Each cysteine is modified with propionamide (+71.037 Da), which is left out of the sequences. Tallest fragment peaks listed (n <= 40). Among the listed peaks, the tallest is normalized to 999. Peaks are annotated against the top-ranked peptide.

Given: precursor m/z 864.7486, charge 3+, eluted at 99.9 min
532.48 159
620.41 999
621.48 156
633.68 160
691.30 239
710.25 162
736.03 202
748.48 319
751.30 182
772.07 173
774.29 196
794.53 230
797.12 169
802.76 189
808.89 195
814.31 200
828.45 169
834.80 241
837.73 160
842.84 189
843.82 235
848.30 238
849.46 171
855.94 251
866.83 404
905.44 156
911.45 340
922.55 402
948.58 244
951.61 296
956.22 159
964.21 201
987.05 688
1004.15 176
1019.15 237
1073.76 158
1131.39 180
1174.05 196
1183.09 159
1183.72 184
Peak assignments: 620.41 is y_5, 691.30 is y_6, 748.48 is y_7, 911.45 is y_18²⁺, 987.05 is b_20²⁺, 951.61 is b_19²⁺ or b_9-H2O, 621.48 is y_5 13C
Hits:
1. SDNMPILTPTSTAADVTEGAPNSFR, low, 60%
Neutral mass: 2591.224 Da

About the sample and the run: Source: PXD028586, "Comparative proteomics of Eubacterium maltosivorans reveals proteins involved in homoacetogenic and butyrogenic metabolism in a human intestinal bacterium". The specimen is from Eubacterium maltosivorans. Conditions of this sample: material: cells; time: late exponential phase. Protease for the digest: trypsin. Fragment spectra were generated by CID and measured on LTQ Orbitrap. The fragment scans are low resolution (about ±0.5 m/z).